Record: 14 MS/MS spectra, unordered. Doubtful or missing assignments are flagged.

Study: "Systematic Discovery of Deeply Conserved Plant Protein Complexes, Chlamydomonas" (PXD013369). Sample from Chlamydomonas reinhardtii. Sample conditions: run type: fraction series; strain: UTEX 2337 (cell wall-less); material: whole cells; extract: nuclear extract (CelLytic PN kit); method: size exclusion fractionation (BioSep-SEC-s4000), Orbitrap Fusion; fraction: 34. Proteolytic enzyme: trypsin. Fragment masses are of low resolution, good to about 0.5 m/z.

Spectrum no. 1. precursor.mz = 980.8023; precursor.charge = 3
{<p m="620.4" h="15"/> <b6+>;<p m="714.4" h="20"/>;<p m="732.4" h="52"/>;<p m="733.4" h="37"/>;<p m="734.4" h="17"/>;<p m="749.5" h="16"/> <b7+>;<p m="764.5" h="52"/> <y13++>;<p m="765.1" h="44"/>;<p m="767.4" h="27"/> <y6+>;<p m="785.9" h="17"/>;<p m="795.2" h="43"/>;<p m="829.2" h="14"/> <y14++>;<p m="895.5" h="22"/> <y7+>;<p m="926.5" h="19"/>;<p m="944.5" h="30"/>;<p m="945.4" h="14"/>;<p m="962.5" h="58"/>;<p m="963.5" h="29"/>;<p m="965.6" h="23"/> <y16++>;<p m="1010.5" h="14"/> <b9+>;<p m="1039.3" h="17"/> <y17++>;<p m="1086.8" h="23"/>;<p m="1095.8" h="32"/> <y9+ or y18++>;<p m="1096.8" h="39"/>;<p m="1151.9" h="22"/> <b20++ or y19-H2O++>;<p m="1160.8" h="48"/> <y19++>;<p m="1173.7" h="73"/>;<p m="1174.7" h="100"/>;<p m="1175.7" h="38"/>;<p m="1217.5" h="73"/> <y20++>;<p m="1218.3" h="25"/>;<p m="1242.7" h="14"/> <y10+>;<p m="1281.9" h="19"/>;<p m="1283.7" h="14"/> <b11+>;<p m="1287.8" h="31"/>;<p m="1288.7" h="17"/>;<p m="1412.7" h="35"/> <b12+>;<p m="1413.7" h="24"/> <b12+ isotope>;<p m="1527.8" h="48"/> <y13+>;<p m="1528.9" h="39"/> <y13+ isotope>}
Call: AGSYKLENFC(+57.02)IEPTSFTVKEESQFK via the M+1 peak - fairly confident, 95%
Theoretical neutral mass: 2938.4059 Da; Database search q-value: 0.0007; Precursor neutral mass: 2939.385 Da (M+1 peak)

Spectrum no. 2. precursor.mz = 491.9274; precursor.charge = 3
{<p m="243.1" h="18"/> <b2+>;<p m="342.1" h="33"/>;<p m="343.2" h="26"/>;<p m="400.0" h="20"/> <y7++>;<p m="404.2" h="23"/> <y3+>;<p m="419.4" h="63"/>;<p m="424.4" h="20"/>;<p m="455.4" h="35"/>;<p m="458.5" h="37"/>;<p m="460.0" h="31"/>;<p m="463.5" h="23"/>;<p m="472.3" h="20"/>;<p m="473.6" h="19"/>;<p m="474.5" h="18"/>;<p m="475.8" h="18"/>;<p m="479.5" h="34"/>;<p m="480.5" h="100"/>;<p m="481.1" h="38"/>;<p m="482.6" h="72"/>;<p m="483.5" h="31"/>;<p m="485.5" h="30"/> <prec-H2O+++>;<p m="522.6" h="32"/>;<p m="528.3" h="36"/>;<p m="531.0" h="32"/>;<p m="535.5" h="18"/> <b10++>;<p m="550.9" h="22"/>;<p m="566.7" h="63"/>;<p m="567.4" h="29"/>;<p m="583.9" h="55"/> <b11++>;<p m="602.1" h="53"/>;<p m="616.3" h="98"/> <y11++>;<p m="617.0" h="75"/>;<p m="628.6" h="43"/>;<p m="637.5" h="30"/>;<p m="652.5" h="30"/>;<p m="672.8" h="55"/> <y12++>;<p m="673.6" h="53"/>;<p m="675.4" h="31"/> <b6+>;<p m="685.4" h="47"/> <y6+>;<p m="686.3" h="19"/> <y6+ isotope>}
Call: KNGYLVISGHPC(+57.02)K via the M+1 peak - fairly confident, 95%
Theoretical neutral mass: 1471.7606 Da; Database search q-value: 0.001; From protein: Eukaryotic translation initiation factor 5A (CHLRE_02g097400v5, A8I297); Taxon: Chlamydomonas reinhardtii; Precursor neutral mass: 1472.760 Da (M+1 peak)

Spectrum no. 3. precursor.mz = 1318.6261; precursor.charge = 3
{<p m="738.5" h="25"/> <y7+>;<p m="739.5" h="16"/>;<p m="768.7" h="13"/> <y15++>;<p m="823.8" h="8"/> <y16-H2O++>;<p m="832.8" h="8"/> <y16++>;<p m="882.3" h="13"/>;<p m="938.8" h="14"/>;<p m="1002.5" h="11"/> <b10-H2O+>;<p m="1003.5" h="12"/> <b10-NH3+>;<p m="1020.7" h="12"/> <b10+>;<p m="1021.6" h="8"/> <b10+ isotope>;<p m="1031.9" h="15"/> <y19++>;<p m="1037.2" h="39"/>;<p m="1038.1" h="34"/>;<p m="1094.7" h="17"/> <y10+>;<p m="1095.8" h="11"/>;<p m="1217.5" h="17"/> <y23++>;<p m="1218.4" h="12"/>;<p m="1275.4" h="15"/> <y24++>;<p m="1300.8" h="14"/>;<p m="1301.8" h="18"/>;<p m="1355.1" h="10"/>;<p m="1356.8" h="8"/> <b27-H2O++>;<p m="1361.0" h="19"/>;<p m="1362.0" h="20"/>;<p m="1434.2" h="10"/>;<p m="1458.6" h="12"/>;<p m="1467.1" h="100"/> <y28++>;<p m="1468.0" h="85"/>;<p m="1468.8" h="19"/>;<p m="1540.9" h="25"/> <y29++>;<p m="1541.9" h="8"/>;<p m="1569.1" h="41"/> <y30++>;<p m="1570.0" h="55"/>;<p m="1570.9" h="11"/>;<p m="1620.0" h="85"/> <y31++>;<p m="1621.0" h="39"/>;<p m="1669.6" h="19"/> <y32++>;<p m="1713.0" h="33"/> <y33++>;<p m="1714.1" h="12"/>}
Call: GSQQQSVTGFPDGDDGNSLWLVQ(+0.98)GPASEPC(+57.02)VPGAPLRK via the M+1 peak - leaning, 70%; alternatively GSQQQSVTGFPDGDDGN(+0.98)SLWLVQGPASEPC(+57.02)VPGAPLRK via the M+1 peak - doubtful, 20%
From protein: MIR domain-containing protein (CHLRE_13g571750v5, A8HSJ6); Taxon: Chlamydomonas reinhardtii; Precursor neutral mass: 3952.856 Da (M+1 peak)

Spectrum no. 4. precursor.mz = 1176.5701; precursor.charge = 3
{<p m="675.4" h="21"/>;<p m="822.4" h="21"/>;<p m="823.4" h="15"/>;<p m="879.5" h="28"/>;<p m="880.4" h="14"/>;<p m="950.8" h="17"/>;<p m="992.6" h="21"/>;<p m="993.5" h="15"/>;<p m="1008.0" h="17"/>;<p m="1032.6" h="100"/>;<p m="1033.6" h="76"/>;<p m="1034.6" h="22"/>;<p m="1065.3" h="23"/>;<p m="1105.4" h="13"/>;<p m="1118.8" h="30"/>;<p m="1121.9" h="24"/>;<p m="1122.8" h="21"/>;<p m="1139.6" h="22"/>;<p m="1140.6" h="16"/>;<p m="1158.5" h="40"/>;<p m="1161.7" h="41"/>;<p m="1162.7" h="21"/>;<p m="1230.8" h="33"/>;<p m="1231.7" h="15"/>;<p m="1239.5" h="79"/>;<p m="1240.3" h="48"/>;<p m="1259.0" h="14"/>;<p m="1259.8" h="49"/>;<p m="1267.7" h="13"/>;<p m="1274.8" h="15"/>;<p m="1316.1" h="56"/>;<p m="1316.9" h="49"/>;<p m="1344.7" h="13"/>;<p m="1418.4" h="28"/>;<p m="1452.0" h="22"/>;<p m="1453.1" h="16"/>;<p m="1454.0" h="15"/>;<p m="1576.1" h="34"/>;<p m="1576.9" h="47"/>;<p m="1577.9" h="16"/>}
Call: unassigned
Precursor neutral mass: 3526.688 Da

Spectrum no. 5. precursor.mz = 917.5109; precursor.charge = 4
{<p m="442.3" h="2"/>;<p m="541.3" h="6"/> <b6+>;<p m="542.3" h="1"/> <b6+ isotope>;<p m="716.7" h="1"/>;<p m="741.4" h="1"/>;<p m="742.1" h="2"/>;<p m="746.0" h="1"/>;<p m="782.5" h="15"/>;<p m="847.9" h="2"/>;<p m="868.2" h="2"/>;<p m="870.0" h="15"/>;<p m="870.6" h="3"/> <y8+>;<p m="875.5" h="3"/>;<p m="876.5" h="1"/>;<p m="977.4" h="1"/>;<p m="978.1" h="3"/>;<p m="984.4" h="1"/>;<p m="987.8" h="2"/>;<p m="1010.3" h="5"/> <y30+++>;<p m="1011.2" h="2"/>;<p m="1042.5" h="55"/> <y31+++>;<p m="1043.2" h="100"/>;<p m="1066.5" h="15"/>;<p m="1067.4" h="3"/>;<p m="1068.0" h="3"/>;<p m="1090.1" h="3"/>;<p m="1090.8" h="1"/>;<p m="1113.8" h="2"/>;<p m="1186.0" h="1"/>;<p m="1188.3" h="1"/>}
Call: VVEAAAPPPPPVPKPAPPPPAPKPAVPEVDPAVELAR via the M+2 peak - tentative, 40%
Precursor neutral mass: 3666.014 Da (M+2 peak)

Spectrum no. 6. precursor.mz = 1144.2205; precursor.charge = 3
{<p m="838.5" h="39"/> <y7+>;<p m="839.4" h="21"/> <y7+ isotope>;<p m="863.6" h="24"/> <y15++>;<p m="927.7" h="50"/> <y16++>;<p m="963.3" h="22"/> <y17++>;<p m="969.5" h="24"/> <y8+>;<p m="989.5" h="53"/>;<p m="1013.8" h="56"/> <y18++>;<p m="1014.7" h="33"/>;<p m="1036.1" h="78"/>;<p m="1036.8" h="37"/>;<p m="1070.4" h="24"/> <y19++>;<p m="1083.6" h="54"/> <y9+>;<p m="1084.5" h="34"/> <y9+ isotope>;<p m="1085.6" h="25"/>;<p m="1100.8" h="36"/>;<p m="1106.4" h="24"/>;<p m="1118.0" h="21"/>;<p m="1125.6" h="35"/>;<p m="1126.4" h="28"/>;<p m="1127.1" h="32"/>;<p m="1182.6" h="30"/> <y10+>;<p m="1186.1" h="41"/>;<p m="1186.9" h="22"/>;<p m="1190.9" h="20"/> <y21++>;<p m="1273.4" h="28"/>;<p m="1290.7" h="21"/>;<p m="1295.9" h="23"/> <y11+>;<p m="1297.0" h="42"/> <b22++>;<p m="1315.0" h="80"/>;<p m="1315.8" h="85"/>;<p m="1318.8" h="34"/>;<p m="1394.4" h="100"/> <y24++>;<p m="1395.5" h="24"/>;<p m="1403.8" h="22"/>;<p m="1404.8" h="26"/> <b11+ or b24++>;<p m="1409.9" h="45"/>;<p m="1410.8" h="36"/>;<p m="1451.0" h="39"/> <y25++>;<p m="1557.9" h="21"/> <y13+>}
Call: DVEWLN(+0.98)EYQLLTAKPAVYLVNMSENDFAR via the M+1 peak - tentative, 45%; alternatively DVEWLNEYQLLTAKPAVYLVN(+0.98)MSENDFAR via the M+1 peak - doubtful, 30%; alternatively DVEWLNEYQ(+0.98)LLTAKPAVYLVNMSENDFAR via the M+1 peak - doubtful, 10%
From protein: Obg-like ATPase 1 (CHLRE_02g104900v5, A8I495); Taxon: Chlamydomonas reinhardtii; Precursor neutral mass: 3429.640 Da (M+1 peak)

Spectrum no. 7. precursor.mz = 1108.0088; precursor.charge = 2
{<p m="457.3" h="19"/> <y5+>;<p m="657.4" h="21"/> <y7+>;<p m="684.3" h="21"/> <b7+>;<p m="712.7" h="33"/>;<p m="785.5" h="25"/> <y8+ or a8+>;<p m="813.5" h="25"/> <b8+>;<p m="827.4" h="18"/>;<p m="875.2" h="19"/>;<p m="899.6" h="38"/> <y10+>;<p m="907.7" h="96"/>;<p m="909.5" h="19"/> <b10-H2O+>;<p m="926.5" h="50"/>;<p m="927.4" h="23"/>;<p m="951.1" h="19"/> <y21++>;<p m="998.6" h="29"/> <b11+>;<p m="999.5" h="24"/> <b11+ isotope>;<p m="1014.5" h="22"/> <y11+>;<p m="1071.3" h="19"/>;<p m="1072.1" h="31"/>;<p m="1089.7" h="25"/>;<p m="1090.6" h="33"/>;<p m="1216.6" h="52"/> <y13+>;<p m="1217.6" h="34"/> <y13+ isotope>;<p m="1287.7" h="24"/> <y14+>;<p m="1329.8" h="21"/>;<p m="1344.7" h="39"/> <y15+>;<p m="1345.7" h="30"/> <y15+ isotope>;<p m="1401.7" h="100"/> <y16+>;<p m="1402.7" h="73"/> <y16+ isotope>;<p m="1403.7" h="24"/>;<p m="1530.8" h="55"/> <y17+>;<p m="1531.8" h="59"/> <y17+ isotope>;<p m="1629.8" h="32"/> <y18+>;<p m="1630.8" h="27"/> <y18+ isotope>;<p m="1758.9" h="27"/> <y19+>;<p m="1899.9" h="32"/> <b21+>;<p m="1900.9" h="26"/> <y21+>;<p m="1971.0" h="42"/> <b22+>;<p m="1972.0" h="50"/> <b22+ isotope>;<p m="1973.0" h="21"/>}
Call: EALAAEVEGGADSDGGQAEAAAPK via the M+1 peak - confident, 99%
Theoretical neutral mass: 2213.0084 Da; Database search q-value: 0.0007; From protein: Uncharacterized protein (CHLRE_16g663150v5, A8J8T6); Taxon: Chlamydomonas reinhardtii; Precursor neutral mass: 2214.003 Da (M+1 peak)

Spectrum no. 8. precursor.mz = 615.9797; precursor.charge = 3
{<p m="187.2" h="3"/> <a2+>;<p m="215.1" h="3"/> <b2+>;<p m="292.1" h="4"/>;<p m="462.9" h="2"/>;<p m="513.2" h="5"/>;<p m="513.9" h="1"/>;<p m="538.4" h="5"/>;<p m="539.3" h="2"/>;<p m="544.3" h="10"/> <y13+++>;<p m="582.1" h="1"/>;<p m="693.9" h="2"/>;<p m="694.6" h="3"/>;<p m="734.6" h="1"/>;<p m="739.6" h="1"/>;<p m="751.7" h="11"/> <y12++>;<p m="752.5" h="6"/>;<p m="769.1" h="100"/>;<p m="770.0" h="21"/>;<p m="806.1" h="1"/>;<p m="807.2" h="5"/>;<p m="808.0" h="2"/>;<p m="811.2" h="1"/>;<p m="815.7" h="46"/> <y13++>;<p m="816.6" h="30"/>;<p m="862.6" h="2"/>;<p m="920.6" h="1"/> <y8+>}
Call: TLQDFYRPYNQALSK via the M+2 peak - fairly confident, 90%
Theoretical neutral mass: 1842.9264 Da; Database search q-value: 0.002; From protein: Sulfotransferase (CHLRE_09g387250v5, A8IZI4); Taxon: Chlamydomonas reinhardtii; Precursor neutral mass: 1844.917 Da (M+2 peak)

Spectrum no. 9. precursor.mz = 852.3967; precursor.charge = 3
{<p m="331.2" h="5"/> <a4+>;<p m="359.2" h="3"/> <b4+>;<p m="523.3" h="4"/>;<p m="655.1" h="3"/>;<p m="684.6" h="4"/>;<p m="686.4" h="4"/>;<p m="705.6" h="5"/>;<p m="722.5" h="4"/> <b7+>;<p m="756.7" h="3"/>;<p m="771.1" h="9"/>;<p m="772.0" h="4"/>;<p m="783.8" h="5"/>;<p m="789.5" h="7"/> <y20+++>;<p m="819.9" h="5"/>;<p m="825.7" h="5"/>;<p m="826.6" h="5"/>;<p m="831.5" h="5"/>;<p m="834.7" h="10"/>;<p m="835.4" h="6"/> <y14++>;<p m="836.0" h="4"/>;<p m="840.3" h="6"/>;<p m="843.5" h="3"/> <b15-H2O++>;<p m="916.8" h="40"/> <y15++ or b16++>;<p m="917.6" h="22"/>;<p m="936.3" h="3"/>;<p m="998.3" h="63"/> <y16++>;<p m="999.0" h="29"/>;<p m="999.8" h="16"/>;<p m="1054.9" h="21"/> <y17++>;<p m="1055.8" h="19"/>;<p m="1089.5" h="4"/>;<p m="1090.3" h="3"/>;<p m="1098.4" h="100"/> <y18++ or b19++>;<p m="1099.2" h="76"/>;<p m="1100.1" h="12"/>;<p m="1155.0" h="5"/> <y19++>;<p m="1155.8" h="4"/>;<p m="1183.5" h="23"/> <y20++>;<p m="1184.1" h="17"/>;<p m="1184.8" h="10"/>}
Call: STGISLYYQMTDDDLKN(+0.98)FTGQR via the M+1 peak - tentative, 60%; alternatively STGISLYYQ(+0.98)MTDDDLKNFTGQR via the M+1 peak - doubtful, 15%; alternatively STGISLYYQMTDDDLKNFTGQ(+0.98)R via the M+1 peak - doubtful, 15%
From protein: Elongation factor Tu, chloroplastic (CHLRE_12g516200v5, A8JHX9); Taxon: Chlamydomonas reinhardtii; Precursor neutral mass: 2554.168 Da (M+1 peak)

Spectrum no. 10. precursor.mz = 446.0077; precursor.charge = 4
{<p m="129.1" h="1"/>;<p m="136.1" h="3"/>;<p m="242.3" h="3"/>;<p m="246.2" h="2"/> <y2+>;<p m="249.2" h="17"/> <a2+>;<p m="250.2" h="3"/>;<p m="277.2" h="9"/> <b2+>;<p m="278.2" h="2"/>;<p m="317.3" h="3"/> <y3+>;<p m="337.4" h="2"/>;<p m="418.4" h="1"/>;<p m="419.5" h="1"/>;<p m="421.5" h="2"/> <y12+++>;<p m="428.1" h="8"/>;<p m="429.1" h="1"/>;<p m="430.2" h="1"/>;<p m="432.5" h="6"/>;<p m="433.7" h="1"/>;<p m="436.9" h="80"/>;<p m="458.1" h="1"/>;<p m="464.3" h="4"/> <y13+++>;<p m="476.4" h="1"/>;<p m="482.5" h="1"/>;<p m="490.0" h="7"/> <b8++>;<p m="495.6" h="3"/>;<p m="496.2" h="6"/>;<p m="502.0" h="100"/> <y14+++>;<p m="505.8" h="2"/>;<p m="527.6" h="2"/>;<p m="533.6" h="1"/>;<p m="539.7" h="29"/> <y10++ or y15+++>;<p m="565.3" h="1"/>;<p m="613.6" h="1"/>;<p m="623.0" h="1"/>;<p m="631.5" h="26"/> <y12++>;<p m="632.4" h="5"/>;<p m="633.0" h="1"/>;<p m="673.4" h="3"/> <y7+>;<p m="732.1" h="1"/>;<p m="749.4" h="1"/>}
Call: YLIKPSYLKPASTAAR via the M+2 peak - confident, 99%
Theoretical neutral mass: 1778.0091 Da; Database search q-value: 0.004; From protein: Uncharacterized protein (CHLRE_08g368800v5, A0A2K3DH42); Taxon: Chlamydomonas reinhardtii; Precursor neutral mass: 1780.002 Da (M+2 peak)

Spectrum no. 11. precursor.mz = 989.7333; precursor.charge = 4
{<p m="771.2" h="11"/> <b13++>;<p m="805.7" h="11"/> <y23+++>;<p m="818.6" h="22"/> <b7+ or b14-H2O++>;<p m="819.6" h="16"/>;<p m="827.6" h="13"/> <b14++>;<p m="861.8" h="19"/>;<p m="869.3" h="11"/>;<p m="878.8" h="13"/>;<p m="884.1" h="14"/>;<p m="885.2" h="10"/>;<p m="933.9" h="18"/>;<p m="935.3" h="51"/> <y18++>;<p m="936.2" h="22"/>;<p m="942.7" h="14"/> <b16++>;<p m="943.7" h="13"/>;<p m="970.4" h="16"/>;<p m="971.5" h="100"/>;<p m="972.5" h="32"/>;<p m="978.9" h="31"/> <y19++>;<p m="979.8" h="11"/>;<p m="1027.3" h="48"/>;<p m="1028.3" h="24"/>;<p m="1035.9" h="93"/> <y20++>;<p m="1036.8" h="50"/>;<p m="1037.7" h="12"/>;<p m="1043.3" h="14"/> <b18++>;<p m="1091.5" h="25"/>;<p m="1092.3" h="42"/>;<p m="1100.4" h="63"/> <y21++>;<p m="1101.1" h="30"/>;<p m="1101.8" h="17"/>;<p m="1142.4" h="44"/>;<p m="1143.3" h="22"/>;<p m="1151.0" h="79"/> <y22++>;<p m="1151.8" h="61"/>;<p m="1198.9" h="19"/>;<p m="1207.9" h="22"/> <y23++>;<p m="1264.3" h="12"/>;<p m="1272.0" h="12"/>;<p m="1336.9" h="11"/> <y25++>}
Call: KQEFEGVSYTIEELTENSFN(+0.98)DVDIALFSAGGSISKK via the M+2 peak - tentative, 50%; alternatively KQEFEGVSYTIEELTEN(+0.98)SFNDVDIALFSAGGSISKK via the M+2 peak - doubtful, 25%; alternatively KQEFEGVSYTIEELTENSFNDVDIALFSAGGSISKK via the M+3 peak - doubtful, 15%
From protein: aspartate-semialdehyde dehydrogenase (CHLRE_09g389689v5, A8J173); Taxon: Chlamydomonas reinhardtii; Precursor neutral mass: 3954.904 Da (M+2 peak)

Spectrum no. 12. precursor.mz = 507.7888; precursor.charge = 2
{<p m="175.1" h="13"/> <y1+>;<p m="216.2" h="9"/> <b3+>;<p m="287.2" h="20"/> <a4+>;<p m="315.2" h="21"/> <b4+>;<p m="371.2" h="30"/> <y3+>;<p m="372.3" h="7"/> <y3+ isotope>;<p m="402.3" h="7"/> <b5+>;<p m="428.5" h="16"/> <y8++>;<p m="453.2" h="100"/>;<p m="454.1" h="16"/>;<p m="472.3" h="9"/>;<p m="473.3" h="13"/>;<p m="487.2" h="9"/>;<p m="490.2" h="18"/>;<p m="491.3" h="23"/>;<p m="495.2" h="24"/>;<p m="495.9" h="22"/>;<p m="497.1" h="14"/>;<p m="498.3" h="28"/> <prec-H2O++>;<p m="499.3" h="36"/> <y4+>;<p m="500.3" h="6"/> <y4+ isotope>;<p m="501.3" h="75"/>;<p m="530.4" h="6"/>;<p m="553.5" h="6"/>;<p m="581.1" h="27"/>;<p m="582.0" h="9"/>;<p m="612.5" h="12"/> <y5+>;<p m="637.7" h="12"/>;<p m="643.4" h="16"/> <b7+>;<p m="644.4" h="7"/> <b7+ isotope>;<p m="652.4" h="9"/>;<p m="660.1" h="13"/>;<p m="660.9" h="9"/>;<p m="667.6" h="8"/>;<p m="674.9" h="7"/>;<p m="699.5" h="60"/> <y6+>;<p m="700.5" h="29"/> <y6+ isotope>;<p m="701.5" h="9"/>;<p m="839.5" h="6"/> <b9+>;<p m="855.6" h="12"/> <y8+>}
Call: SAGVSLQPVR via the M+1 peak - confident, 99%
Theoretical neutral mass: 1012.5665 Da; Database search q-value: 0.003; From protein: C2H2-type domain-containing protein (CHLRE_11g481115v5, A0A2K3D8R3); Taxon: Chlamydomonas reinhardtii; Precursor neutral mass: 1013.563 Da (M+1 peak)

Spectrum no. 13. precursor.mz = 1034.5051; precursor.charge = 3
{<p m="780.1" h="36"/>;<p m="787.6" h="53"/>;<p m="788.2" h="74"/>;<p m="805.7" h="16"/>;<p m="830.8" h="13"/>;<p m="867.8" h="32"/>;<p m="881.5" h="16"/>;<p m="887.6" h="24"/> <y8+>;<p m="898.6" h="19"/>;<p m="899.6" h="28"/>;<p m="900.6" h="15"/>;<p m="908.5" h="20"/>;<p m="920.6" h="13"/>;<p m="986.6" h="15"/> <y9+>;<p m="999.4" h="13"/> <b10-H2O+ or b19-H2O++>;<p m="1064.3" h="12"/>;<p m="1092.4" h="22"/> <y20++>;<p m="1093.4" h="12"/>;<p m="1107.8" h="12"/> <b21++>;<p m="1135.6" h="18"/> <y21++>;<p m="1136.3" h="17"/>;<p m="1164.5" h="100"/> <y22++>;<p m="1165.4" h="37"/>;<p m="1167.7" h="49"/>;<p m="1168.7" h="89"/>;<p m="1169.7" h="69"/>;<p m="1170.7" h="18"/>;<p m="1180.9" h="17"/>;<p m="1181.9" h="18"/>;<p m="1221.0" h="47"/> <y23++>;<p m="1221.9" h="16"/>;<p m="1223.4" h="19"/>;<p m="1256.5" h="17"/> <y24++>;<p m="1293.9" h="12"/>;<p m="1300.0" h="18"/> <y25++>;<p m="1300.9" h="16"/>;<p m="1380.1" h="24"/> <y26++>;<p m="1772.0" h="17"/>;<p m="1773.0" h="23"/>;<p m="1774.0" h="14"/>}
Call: DQVC(+57.02)SALGSVPVHEVDAHNVVPVWAASEK via the M+1 peak - leaning, 75%; alternatively DQVC(+57.02)SALGSVPVHEVDAHN(+0.98)VVPVWAASEK - doubtful, 10%
From protein: Deoxyribodipyrimidine photo-lyase (PHR2, Q9XHE2); Taxon: Chlamydomonas reinhardtii; Precursor neutral mass: 3100.493 Da (M+1 peak)

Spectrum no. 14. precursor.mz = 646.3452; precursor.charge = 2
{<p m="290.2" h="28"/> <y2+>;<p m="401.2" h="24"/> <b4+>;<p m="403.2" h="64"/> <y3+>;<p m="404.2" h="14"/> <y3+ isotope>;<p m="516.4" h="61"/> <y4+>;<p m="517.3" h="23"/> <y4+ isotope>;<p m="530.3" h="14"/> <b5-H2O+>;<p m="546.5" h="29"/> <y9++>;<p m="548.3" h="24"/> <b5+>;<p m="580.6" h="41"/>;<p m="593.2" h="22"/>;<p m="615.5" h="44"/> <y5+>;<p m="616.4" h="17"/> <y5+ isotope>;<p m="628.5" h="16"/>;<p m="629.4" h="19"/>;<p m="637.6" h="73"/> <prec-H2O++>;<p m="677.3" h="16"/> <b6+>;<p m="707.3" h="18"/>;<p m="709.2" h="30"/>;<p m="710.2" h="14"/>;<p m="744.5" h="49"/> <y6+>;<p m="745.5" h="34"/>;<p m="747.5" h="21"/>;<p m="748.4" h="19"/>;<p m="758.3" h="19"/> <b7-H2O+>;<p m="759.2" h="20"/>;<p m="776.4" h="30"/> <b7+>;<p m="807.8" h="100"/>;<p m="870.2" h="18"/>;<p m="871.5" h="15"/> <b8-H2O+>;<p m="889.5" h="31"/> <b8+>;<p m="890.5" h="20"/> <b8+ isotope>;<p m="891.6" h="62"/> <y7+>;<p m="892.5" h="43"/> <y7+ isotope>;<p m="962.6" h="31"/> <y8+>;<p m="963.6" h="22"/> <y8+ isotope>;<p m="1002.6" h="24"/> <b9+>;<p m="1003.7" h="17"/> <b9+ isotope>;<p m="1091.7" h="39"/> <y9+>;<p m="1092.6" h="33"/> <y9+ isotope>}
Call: VTEAFQ(+0.98)VILDR - confident, 99%
Theoretical neutral mass: 1290.6820 Da; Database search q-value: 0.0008; From protein: Enoyl reductase (ER) domain-containing protein (CHLRE_16g674050v5, A0A2K3CVJ6); Taxon: Chlamydomonas reinhardtii; Precursor neutral mass: 1290.676 Da